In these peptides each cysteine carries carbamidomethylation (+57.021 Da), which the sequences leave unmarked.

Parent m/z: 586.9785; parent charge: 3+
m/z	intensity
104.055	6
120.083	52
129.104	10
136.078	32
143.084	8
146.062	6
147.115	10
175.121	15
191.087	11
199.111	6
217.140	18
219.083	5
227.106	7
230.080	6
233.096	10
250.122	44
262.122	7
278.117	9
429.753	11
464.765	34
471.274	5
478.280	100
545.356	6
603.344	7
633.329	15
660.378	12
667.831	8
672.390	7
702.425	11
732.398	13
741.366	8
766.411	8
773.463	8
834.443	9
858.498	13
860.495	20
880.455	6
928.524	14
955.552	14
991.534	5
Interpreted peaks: 147.115 -> y1 +K, 603.344 -> y5, 766.411 -> y6 +Y, 880.455 -> y7 +N, 633.329 -> b7, 732.398 -> b8 +V, 129.104 -> y1-H2O, 741.366 -> b14-H2O++, 120.083 -> imm(F), 136.078 -> imm(Y)
Proposed peptide: KATSSSAVFNYN(deam)DILK
Conf.: 85%
Competing matches: something unlisted (15%)
Modifications: deamidation on N12; Theoretical neutral mass: 1757.8836 Da; From protein: LytR family transcriptional regulator (CNY62_05840, A0A1D2L3G1); Organism: Brochothrix thermosphacta; Neutral mass: 1757.914 Da

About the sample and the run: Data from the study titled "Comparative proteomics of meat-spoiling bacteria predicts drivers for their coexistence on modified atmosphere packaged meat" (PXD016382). Sample conditions: material: bacterial cells; medium: meat simulation medium; time: exponential growth phase. Protein cleavage by trypsin. Mass spectrometer Q Exactive HF-X, fragmentation HCD.